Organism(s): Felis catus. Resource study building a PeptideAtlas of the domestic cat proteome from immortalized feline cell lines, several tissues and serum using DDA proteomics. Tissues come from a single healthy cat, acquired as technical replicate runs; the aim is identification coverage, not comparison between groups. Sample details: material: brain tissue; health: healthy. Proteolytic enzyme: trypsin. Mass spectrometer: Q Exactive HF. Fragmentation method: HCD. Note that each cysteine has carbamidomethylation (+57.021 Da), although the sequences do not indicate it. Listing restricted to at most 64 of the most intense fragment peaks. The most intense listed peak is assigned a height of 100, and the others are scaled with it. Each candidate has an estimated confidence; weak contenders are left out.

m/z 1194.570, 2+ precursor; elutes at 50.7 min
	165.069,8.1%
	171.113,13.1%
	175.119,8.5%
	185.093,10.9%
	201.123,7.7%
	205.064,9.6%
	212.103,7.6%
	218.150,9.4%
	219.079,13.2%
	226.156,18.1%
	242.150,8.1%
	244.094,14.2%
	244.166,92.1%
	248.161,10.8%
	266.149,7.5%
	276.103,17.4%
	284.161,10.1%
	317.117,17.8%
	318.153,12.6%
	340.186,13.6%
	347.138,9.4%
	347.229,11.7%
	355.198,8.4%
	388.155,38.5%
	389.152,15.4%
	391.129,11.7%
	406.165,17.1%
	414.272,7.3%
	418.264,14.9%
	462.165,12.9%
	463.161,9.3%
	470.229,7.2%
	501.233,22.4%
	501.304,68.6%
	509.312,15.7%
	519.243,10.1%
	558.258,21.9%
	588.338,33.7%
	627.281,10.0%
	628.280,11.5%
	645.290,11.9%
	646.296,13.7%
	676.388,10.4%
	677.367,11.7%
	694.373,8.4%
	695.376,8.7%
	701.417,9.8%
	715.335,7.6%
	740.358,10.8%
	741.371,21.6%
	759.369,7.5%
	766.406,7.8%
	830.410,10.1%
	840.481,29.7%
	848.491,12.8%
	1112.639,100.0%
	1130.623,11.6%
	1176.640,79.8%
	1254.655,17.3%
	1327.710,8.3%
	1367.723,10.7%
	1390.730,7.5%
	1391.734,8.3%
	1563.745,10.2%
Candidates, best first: {"M(ox)GDEGGESELLGEDLPLEPSVAK": "90%"}
PTMs: oxidation on M1; Formula: C100H162N24O41S; Theoretical neutral mass: 2387.1050 Da; Matched intensity: 13%; Cleavages seen: 5 of 22; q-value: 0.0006; Source protein: Sperm associated antigen 9 (SPAG9, A0ABI7Y9C1); Position in protein: 1291-1313; Species: Felis catus; Neutral mass: 2387.125 Da; Residues whose order the peaks leave open: M1-G2, D3-L11, G12-L15, P16-E18, P19-V21, A22-K23
Peak identities: 201.123 is y2-NH3; 205.064 is b2; 218.150 is y2; 501.304 is y5; 840.481 is y8; 1254.655 is y12